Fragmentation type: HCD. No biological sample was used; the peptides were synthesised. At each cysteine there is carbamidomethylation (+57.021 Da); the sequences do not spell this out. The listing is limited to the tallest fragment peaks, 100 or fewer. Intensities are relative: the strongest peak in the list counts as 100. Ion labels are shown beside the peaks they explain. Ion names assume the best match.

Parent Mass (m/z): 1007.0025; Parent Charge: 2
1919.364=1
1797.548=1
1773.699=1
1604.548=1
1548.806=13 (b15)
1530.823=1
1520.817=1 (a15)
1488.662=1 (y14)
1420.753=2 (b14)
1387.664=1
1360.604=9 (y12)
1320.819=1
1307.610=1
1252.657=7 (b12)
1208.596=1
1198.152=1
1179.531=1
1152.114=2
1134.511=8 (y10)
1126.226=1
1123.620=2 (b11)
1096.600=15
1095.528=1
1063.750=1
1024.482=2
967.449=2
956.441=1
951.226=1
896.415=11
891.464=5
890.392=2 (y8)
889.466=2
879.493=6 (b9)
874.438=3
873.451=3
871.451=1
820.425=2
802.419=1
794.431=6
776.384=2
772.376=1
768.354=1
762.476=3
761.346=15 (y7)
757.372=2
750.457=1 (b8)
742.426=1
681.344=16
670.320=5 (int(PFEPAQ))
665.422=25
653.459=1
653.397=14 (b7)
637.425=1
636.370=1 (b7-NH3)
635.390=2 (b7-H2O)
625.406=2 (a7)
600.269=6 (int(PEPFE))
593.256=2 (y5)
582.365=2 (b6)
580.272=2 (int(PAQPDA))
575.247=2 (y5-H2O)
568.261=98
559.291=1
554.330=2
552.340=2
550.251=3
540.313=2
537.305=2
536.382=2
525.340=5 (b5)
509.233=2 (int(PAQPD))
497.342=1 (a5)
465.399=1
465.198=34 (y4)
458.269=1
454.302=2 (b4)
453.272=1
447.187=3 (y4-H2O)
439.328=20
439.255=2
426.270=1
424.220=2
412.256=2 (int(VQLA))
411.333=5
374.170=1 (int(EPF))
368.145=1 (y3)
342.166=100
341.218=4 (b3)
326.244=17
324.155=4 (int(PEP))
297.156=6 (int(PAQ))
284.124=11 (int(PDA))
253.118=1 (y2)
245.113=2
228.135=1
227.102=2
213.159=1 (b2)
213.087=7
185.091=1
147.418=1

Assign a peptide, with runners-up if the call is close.
LVQLAGAPEPFEPAQPDAY
Certainty: 0.99